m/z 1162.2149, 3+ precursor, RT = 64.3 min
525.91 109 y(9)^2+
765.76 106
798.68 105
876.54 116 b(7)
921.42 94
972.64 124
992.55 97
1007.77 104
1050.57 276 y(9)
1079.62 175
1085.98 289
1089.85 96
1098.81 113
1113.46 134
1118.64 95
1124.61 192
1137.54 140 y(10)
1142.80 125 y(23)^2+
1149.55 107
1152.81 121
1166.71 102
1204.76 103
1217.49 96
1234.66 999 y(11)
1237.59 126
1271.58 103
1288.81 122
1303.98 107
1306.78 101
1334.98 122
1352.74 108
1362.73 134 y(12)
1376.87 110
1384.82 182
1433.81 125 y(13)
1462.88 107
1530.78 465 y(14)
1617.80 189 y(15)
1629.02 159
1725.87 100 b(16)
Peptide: WDTEAWSPVESPSPVGAASPAQPSPGAFFC[Carbamidomethyl]PVR
Estimated confidence: probable, 90%
Competing matches: n/a
PTMs: carbamidomethylation on C30; Formula: C158H226N40O48S; Monoisotopic mass: 3483.6194 Da; Intensity explained: 44%; Backbone bonds with an ion: 10 of 32; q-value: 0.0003; Protein match: NHS-like protein 2 isoform X1 (NHSL2, A0ABM5EW29); Position in protein: 908-940; Protein's organism: Pogona vitticeps

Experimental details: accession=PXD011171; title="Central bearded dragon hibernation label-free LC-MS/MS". The sample originates from Pogona vitticeps. The peptides come from proteins digested with trypsin. The measurements were made on Orbitrap Fusion Lumos. Fragment masses are of low resolution, good to about 0.5 m/z.